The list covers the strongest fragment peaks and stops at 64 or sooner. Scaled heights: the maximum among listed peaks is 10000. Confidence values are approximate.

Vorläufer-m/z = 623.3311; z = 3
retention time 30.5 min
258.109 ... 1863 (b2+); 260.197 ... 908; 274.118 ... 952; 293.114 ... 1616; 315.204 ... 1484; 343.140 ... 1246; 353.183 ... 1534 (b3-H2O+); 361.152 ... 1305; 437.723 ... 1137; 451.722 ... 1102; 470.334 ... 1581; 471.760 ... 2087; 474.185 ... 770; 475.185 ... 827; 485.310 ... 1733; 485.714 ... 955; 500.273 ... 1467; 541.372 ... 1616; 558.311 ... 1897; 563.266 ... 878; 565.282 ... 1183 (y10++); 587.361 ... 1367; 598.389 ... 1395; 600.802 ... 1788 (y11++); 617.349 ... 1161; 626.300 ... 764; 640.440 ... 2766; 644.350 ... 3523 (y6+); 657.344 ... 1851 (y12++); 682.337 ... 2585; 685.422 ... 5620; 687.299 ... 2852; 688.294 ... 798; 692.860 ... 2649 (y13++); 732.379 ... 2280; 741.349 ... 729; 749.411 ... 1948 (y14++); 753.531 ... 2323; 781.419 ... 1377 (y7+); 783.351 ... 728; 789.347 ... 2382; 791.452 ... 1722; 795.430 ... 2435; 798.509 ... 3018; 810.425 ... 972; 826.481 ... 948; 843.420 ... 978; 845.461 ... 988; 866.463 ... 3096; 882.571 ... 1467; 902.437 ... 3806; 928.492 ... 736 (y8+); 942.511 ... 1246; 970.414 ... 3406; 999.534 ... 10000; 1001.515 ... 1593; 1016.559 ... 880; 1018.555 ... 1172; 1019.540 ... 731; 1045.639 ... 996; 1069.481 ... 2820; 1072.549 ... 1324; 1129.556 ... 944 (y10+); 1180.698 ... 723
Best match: EQILALANSFHPAMVAR (99%)
Modifications: none
Formula: C83H134N24O23S
Calculated monoisotopic mass: 1866.9774 Da
Precursor error: -3.2 ppm
Explained intensity: 17%
Bonds covered: 9 of 16
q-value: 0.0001
Protein match: 3-hydroxy-3-methylglutaryl coenzyme A reductase (MXAN_5020, Q1D2E8)
Location: 138-154
Protein's organism: Myxococcus xanthus
Measured neutral mass: 1866.971 Da
Order taken from the database: E1-Q2, N8-S9, P12-R17
Probably co-isolated: FTGRPDDLVALTEAYAK (3+, m/z 622.99): 682.337 y6+; 795.430 y7+; 866.463 y8+; 902.437 b8+; 1072.549 b10+

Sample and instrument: The sample was prepared from Myxococcus xanthus DK 1622. Experimental condition: strain: DK1622 background; material: cells. Digestion: trypsin. Note that the data were acquired on Orbitrap Exploris 480 with HCD fragmentation.